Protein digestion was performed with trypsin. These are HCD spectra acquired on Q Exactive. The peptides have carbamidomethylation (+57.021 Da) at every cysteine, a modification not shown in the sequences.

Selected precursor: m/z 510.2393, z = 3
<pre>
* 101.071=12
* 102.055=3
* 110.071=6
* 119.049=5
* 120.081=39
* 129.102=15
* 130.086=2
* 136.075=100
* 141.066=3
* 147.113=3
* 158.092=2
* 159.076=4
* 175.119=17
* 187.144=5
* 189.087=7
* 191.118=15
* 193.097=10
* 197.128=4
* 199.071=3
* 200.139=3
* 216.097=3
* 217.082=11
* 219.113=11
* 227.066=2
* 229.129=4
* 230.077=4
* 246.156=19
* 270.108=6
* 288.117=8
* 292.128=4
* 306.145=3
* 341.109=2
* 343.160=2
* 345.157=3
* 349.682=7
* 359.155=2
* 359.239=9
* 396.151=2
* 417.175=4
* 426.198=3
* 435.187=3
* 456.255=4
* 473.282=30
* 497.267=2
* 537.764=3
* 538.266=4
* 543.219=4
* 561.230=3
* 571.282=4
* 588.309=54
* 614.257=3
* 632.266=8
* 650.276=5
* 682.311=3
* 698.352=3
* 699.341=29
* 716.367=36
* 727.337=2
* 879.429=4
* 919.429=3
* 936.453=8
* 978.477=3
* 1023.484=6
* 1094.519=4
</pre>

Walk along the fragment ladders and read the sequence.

A precursor at m/z 510.2393 with charge 3+ means a neutral mass of 1527.696 Da.

y fragments, read from the C-terminus, starting with one water and one proton (19.018):
y1 175.119: +156.101 = R
y2 246.156: +71.037 = A
y3 359.239: +113.083 = L/I
y4 473.282: +114.043 = N
y5 588.309: +115.027 = D
y6 716.367: +128.058 = Q
y7 879.429: +163.062 = Y
y8 936.453: +57.024 = G
y9 1023.484: +87.031 = S
y10 1094.519: +71.035 = A
Between the last y ion and the whole peptide (MH+): 434.18 = residues not identified by this step

b ions: N-terminus first, starting mass one proton (1.007):
b2 219.113: +218.106 = a mass that would fit A + F
b3 306.145: +87.032 = S
b4 435.187: +129.042 = E
b ion 650.276: +215.089 = a mass that would fit N + T, or Q + S

Putting the steps together: [218.106]SEASGYQDNLAR. This is not a full sequence. L is written for L/I.

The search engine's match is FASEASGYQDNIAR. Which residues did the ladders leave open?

The gap of 218.106 is FA, calculated 218.106.
Its calculated mass is 1527.695 Da, and the precursor gives 1527.696.

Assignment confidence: 0.99
Matched peaks: immonium Q (101.071), immonium E (102.055), immonium F (120.081), immonium Y (136.075), internal AS-H2O (141.066), y1-NH3 (158.092), internal AS (159.076), y1 (175.119), internal SE-CO (189.087), a2 (191.118), internal SE-H2O (199.071), internal ASG (216.097), internal SE (217.082), b2 (219.113), y2-NH3 (229.129), internal DN (230.077), y2 (246.156), internal ASE-H2O (270.108), internal ASE (288.117), internal YQ (292.128), b3 (306.145), internal DNI (343.160), y6-H2O++ (349.682), internal ASEA (359.155), y3 (359.239), b4-H2O (417.175), b4 (435.187), y4-NH3 (456.255), y4 (473.282), y5-NH3 (571.282), y5 (588.309), b7-H2O (632.266), b7 (650.276), y13-H2O++ (682.311), y6-H2O (698.352), y6-NH3 (699.341), y6 (716.367), y7 (879.429), y8-NH3 (919.429), y8 (936.453), y9 (1023.484), y10 (1094.519)